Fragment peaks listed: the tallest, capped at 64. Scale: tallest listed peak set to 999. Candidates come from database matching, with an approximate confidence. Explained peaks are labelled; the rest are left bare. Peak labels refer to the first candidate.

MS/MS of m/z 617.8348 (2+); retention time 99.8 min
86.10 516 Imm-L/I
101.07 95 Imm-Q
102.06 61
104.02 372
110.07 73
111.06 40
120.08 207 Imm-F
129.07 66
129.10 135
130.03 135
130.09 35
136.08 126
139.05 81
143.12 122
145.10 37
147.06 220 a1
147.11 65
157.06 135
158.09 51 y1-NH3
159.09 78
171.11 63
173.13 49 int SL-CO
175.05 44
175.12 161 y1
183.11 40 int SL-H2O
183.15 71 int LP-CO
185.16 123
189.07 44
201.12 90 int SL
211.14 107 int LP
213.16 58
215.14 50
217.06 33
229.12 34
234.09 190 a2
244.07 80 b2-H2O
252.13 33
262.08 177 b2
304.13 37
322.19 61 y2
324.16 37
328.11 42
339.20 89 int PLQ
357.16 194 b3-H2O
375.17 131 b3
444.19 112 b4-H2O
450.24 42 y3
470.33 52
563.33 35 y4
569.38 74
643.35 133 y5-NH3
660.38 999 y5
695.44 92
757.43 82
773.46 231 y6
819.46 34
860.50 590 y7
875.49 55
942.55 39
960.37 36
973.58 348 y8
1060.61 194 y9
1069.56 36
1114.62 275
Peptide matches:
- C[+71.0371]SLSLPLQFR | fairly high
Modified residues: propionamide on C1
Formula: C55H91N15O15S
Calculated monoisotopic mass: 1233.6540 Da
Backbone bonds with an ion: 9 of 9
Stretches of unproven order: none

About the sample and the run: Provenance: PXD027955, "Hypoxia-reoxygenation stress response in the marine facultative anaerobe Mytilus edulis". The sample comes from Mytilus edulis. Recorded for this sample: material: digestive gland mitochondria; extract: phosphoprotein enrichment; treatment: normoxic control. The proteins underwent trypsin digestion. Instrument used: Q Exactive.